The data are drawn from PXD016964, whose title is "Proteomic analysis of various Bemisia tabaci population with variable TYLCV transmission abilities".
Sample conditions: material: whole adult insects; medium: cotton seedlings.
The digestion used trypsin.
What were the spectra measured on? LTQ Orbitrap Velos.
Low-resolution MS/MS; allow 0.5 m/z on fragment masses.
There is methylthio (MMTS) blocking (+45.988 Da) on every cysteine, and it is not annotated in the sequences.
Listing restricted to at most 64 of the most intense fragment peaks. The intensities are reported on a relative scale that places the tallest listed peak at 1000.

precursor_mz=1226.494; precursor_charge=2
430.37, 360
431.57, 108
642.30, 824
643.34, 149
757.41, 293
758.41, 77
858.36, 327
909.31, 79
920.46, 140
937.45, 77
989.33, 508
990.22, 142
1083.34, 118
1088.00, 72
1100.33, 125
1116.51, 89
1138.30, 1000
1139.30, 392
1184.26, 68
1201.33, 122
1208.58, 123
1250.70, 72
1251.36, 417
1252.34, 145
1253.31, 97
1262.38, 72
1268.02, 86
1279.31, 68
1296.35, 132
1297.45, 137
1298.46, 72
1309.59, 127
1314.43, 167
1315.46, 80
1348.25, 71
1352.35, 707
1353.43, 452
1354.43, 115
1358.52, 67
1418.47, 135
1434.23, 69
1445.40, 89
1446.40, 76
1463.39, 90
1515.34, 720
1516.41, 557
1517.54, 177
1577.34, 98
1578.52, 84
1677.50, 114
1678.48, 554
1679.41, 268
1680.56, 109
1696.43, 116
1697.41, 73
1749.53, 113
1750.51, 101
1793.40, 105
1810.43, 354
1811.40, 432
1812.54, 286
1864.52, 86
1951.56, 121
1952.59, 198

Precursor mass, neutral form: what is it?
The value is 2450.973 Da, the product of (m/z − 1.00728) and 2.

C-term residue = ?
The residue is arginine (R).

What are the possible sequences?
WNAESDAYYTLCMTDPDAPSR
Reliability: 99%

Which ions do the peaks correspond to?
1138.30 -> y10 | 642.30 -> y6 | 1515.34 -> y13 | 1352.35 -> y12 | 1516.41 -> y13 iso1 | 1678.48 -> y14 | 989.33 -> y9 | 1353.43 -> y12 iso1 | 1811.40 -> b15 iso1 | 1251.36 -> y11 | 1139.30 -> y10 iso1 | 430.37 -> y4 | 1810.43 -> b15 | 858.36 -> y8 | 757.41 -> y7 | 1679.41 -> y14 iso1 | 1314.43 -> b11 | 643.34 -> y6 iso1 | 1252.34 -> y11 iso1 | 990.22 -> y9 iso1 | 1297.45 -> b11-NH3 | 1296.35 -> b11-H2O | 1100.33 -> b9 | 1201.33 -> b10 | 1951.56 -> y17 | 1083.34 -> b9-NH3 | 1677.50 -> b14-H2O | 1749.53 -> y15 | 431.57 -> y4 iso1 | 1793.40 -> b15-NH3 | 1750.51 -> y15 iso1 | 1577.34 -> b13-NH3 | 1463.39 -> b12 | 1445.40 -> b12-H2O | 1864.52 -> y16 | 1578.52 -> b13-NH3 iso1 | 1315.46 -> b11 iso1 | 909.31 -> a8 | 937.45 -> b8 | 1298.46 -> b11-NH3 iso1 | 1184.26 -> b10-NH3

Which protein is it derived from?
Phosphatidylethanolamine-binding protein (BEMITA_LOCUS7876, A0A9P0AEF5), residues 97 to 117 (not unique: other genes encoding it, 1).

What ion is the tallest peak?
The ion y10 gives the peak at m/z 1138.30; it corresponds to the last 10 residues (CMTDPDAPSR), charge 1+.